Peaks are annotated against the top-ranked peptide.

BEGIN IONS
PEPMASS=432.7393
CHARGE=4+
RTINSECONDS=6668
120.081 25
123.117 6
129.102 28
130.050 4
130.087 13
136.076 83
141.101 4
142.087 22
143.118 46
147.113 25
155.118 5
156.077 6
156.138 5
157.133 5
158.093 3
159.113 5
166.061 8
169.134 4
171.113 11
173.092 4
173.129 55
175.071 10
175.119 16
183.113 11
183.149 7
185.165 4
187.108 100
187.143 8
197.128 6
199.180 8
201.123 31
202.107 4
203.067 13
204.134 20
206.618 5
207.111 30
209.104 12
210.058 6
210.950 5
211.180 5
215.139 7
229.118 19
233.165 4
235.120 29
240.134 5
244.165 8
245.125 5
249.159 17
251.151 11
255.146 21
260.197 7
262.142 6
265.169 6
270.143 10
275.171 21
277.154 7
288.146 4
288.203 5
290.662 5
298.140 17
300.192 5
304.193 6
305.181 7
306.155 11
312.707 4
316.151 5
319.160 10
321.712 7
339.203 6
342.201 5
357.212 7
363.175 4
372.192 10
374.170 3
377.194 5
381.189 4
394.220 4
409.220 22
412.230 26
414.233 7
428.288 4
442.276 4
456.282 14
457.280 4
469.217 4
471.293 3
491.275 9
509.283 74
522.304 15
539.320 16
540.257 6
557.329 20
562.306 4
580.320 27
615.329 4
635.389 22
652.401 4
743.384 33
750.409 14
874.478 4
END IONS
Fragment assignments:
147.113 → y1+
204.134 → y2+
275.171 → y3+
412.230 → y4+
206.618 → y4++
509.283 → y5+
255.146 → y5++
580.320 → y6+
290.662 → y6++
743.384 → y7+
372.192 → y7++
171.113 → b2+
357.212 → b3+
456.282 → b4+
557.329 → b5+
129.102 → y1-H2O+
130.087 → y1-NH3+
187.108 → y2-NH3+
394.220 → y4-H2O+
339.203 → b3-H2O+
539.320 → b5-H2O+
652.401 → b6-H2O+
143.118 → a2+
428.288 → a4+
173.129 → int. VT-CO
175.071 → int. DS-CO
183.113 → int. VT-H2O
187.143 → int. TL-CO
197.128 → int. TL-H2O
201.123 → int. VT
203.067 → int. DS
209.104 → int. HA
215.139 → int. TL
229.118 → int. LD
235.120 → int. PH
249.159 → int. LY-CO
277.154 → int. LY
298.140 → int. LDS-H2O
300.192 → int. LK[Carboxymethyl]
306.155 → int. APH
316.151 → int. LDS
363.175 → int. PHAG
377.194 → int. APHA
469.217 → int. YAPH
136.076 → immonium Y
Peptide matches: {"GLK[Carboxymethyl]VTLDSLYAPHAGK": "65%", "something else": "35%"}
Measured neutral mass: 1726.928 Da

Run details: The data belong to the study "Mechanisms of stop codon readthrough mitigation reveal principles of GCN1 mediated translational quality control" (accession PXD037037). The study's record names Caenorhabditis elegans and Homo sapiens. The peptides come from proteins digested with trypsin. For these measurements the instrument was Q Exactive HF and fragmentation was done by HCD.